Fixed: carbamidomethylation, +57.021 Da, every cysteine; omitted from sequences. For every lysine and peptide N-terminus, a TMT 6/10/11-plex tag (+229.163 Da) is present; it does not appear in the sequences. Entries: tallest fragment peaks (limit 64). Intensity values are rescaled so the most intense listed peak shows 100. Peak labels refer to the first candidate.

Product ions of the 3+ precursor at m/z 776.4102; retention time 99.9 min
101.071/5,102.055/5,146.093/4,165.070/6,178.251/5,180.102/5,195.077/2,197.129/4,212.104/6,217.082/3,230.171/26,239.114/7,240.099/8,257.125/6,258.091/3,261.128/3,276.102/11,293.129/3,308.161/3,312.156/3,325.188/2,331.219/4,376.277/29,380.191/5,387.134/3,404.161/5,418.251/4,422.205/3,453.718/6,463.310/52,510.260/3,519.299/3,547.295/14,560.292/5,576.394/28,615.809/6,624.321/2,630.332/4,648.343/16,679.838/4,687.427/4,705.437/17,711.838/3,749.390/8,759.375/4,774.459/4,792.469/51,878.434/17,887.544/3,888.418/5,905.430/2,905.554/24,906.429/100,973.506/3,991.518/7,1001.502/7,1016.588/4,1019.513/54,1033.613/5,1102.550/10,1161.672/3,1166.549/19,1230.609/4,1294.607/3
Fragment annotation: 101.071 Q immonium | 102.055 E immonium | 217.082 SE internal | 230.171 intact tag | 257.125 QQ internal | 261.128 LM(+15.99) internal | 276.102 M(+15.99)Q internal | 331.219 b1 | 376.277 y1 | 404.161 M(+15.99)QQ internal | 418.251 b2 | 463.310 y2 | 519.299 a3 | 547.295 b3 | 576.394 y3 | 630.332 b4-H2O | 648.343 b4 | 687.427 y4-H2O | 705.437 y4 | 759.375 b5-H2O | 774.459 y5-H2O | 792.469 y5 | 878.434 a6 | 887.544 y6-H2O | 888.418 b6-H2O | 905.554 y6 | 906.429 b6 | 991.518 a7 | 1001.502 b7-H2O | 1016.588 y7-NH3 | 1019.513 b7 | 1033.613 y7 | 1102.550 b8-CH4SO | 1161.672 y8 | 1166.549 b8 | 1230.609 b9-CH4SO | 1294.607 b9
Peptide matches:
1. TSETEELM(+15.99)QQLSELSK, high
PTMs: oxidation on M8
Elemental formula: C92[13C]8H169N21[15N]2O37S
Precursor error: +4.6 ppm
Bonds covered: 14 of 15
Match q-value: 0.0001
Taxon: Desulfitobacterium hafniense
Neutral mass: 2326.209 Da

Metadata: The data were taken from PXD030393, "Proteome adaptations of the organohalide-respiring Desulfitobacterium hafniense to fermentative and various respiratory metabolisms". The sample comes from Desulfitobacterium hafniense DCB-2. Sample details: strain: DCB-2; material: cells; extract: OFF-Gel peptide fraction; fraction: 01. Cleaved with trypsin. Mass spectrometer: Orbitrap Fusion Lumos. Fragmentation method: HCD.